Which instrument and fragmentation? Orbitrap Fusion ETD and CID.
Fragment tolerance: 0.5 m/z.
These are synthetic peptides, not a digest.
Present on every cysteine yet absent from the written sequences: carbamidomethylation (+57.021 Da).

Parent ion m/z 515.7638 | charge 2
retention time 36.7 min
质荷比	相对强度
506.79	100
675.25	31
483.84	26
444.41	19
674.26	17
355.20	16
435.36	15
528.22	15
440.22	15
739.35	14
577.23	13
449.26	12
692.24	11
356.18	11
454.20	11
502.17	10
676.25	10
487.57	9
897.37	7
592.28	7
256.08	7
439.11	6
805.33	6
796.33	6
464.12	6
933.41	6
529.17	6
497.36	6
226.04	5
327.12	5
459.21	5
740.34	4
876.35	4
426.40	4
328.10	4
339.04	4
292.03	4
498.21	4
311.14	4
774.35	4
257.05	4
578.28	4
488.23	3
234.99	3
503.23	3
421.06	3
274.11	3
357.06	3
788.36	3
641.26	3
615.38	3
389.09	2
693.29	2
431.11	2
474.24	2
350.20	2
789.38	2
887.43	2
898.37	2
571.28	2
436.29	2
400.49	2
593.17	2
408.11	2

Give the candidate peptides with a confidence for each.
  VLHELFGTD	almost certain, 98%

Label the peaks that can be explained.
[(234.99, "y2"), (274.11, "y3-H2O"), (292.03, "y3"), (350.20, "b3"), (421.06, "y4-H2O"), (439.11, "y4"), (449.26, "b8 2+"), (506.79, "precursor-H2O 2+"), (592.28, "b5"), (593.17, "b5 iso1"), (739.35, "b6"), (740.34, "b6 iso1"), (796.33, "b7"), (897.37, "b8"), (898.37, "b8 iso1")]

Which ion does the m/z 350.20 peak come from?
The ion b3 accounts for m/z 350.20: the first 3 residues (VLH), charge 1+.

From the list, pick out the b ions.
b3, b5, b6, b7 and b8.